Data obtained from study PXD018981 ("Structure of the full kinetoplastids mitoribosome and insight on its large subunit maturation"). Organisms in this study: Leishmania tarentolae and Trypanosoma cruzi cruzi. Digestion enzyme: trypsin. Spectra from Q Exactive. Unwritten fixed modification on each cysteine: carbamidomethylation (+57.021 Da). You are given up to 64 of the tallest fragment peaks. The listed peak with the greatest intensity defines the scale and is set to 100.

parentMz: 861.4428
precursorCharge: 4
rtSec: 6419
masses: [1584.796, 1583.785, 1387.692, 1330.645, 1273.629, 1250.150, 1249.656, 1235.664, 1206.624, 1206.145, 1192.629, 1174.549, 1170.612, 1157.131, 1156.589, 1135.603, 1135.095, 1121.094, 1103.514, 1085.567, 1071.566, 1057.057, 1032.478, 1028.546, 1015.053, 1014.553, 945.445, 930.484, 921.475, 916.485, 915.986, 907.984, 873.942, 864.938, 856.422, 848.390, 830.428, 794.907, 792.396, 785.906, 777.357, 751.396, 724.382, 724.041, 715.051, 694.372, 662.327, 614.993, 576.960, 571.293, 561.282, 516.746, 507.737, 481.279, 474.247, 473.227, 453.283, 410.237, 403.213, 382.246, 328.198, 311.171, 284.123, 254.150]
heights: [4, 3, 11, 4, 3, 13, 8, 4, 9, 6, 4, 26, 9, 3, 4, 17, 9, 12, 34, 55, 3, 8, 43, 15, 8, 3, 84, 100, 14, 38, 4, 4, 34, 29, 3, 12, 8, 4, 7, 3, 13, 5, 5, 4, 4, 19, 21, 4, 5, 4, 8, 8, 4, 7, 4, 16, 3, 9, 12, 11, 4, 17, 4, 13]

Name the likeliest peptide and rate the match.
AIFRRPTLSETDGGSASIPVGGVAASPADTSAPMR
Chance of being right: 99%

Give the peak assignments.
930.484 is b(18) 2+, 945.445 is y(9), 1085.567 is b(22) 2+, 1032.478 is y(10), 873.942 is b(17) 2+, 1103.514 is y(11), 864.938 is b(17)-H2O 2+, 1174.549 is y(12), 662.327 is y(6), 694.372 is b(12) 2+, 1135.603 is b(23) 2+ M+1, 311.171 is internal-PVGG, 473.227 is y(9) 2+, 1028.546 is b(20) 2+, 921.475 is b(18)-H2O 2+, 1250.150 is b(26) 2+ M+1, 777.357 is y(7), 254.150 is internal-PVG, 403.213 is y(3), 848.390 is y(8), 1135.095 is b(23) 2+, 1170.612 is b(24) 2+, 410.237 is internal-PVGGV, 561.282 is y(5), 1057.057 is b(21) 2+, 516.746 is y(10) 2+, 1249.656 is b(26) 2+, 830.428 is b(16) 2+, 792.396 is y(17) 2+, 481.279 is internal-PVGGVA, 1206.145 is b(25) 2+, 724.382 is b(22) 3+ M+1, 751.396 is b(14) 2+, 284.123 is internal-PAD, 1584.796 is y(17) M+1, 474.247 is y(4), 507.737 is y(10)-H2O 2+, 794.907 is b(15) 2+, 724.041 is b(22) 3+, 1330.645 is y(14), 1583.785 is y(17), 785.906 is b(15)-H2O 2+, 1273.629 is y(13)

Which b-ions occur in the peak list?
b12, b14, b15, b16, b17, b18, b20, b21, b22, b23, b24, b25 and b26.

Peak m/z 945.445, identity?
The ion at m/z 945.445 is y(9), corresponding to the last 9 residues (PADTSAPMR), charge 1+.

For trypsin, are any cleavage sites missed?
missed=1; after R4.

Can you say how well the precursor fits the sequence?
Compared with the calculated m/z (861.4400), the error amounts to +3.2 ppm.